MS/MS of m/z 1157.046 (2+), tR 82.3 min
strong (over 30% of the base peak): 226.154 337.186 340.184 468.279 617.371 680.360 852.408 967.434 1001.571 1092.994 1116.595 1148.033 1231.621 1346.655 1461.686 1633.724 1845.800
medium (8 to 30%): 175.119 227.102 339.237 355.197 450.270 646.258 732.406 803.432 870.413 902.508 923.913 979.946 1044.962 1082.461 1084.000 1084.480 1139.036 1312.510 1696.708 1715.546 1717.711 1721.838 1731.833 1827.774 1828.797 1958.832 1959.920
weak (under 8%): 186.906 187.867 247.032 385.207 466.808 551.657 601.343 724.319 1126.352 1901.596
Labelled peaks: 226.15 is b2+; 227.10 is internal PE; 337.19 is b3-H2O+; 340.18 is internal PEL; 355.20 is b3+; 385.21 is internal DVVA; 450.27 is b4-H2O+; 468.28 is b4+; 617.37 is y5+; 680.36 is b6+; 732.41 is y6+; 803.43 is y7+; 852.41 is b8+; 902.51 is y8+; 967.43 is b9+; 979.95 is y18++; 1001.57 is y9+; 1082.46 is b10+; 1084.00 is b20++; 1084.48 is y20-NH3++; 1092.99 is y20++; 1116.60 is y10+; 1148.03 is precursor-H2O++; 1231.62 is y11+; 1312.51 is b12+; 1346.66 is y12+; 1461.69 is y13+; 1633.72 is y15+; 1696.71 is b16+; 1827.77 is y17-H2O+; 1828.80 is y17-NH3+; 1845.80 is y17+
Potential peptides:
#1 KPELPDGDN[+0.9840]DDDVVADISNRK 99%
PTMs: deamidation on N9 | Molecular formula: C95H153N27O40 | Calculated monoisotopic mass: 2312.0768 Da | Cleavages seen: 15 of 20 | Taxon: Mus musculus | Observed mass: 2312.077 Da | Order not shown by the fragments: P5-D6, G7-D8, I17-R20

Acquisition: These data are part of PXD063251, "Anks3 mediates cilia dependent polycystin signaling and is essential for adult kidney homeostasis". Sampled organism(s): Mus musculus. Experimental condition: strain: Pkd1 flox/flox; Pax8rtTA; TetOCre; material: primary kidney cell culture; extract: anti-Anks3 immunoprecipitate, 75 kDa gel band. Protease for the digest: trypsin. MS/MS acquired on Q Exactive Plus.